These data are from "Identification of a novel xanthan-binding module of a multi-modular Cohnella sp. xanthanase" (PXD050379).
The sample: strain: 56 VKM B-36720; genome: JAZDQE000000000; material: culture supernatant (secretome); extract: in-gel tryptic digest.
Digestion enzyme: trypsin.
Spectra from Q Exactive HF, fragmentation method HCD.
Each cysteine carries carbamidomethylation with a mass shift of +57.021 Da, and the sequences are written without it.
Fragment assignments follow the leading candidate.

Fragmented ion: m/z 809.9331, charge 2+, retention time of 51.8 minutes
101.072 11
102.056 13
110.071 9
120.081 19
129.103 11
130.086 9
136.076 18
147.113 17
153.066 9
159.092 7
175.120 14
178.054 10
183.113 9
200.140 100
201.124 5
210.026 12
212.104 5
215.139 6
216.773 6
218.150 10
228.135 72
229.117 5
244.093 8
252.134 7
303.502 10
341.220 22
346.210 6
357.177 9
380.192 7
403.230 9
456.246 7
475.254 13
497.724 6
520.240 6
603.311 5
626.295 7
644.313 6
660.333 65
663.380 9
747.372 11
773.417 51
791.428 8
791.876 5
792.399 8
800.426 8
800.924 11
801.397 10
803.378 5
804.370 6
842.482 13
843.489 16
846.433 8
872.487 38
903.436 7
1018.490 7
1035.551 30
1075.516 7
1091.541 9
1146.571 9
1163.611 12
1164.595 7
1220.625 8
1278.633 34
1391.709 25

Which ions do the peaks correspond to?
  147.113 y1 +K
  218.150 y2 +A
  346.210 y3 +Q
  475.254 y4 +E
  603.311 y5 +Q
  660.333 y6 +G
  773.417 y7 +I
  872.487 y8 +V
  1035.551 y9 +Y
  1163.611 y10 +Q
  1278.633 y11 +D
  1391.709 y12 +L
  228.135 b2 +NI
  341.220 b3 +L
  456.246 b4 +D
  747.372 b6 +QY
  846.433 b7 +V
  129.103 y1-H2O
  130.086 y1-NH3
  201.124 y2-NH3
  1146.571 y10-NH3
  200.140 a2
  800.924 precursor-H2O²⁺
  229.117 int LD
  244.093 int DQ
  357.177 int LDQ
  520.240 int LDQY
  101.072 Q immonium
  102.056 E immonium
  136.076 Y immonium

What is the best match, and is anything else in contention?
NILDQYVIGQEQAK (confidence 0.99)

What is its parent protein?
ATP-dependent Clp protease ATP-binding subunit ClpX (clpX, A0A3D9KMQ1, Cohnella phaseoli), residues 69 to 82; number of other genes with the same peptide: 1.

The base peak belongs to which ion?
Assignment for m/z 200.140: a2, i.e. the first 2 residues (NI), charge 1+, minus CO.

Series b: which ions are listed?
b2, b3, b4, b6 and b7.